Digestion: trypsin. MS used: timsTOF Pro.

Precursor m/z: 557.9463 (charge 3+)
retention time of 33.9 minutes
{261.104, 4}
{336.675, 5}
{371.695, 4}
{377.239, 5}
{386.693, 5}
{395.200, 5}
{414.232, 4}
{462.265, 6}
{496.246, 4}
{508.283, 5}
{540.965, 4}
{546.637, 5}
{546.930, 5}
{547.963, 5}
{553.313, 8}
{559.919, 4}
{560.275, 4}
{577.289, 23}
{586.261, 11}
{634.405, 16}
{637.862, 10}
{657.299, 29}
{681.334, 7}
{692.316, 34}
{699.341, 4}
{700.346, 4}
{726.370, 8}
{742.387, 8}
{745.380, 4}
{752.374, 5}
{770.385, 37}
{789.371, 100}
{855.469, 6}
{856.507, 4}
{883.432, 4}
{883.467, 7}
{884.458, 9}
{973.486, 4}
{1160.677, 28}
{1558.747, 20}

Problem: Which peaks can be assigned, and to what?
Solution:
* 462.265 = y4+
* 577.289 = y5+ +D
* 692.316 = y6+ +D
* 789.371 = y7+ +P
* 973.486 = y9+ +AL
* 1558.747 = y14+
* 699.341 = b6+
* 770.385 = b7+ +A
* 883.467 = b8+ +L
* 560.275 = y5-NH3+
* 884.458 = y8-H2O+
* 681.334 = b6-H2O+
* 752.374 = b7-H2O+
* 742.387 = a7+
* 855.469 = a8+

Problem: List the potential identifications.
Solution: IGLDHYALPDDSLSR [99%]

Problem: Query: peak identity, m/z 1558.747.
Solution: m/z 1558.747 is due to y14+, that is, the last 14 residues (GLDHYALPDDSLSR), charge 1+.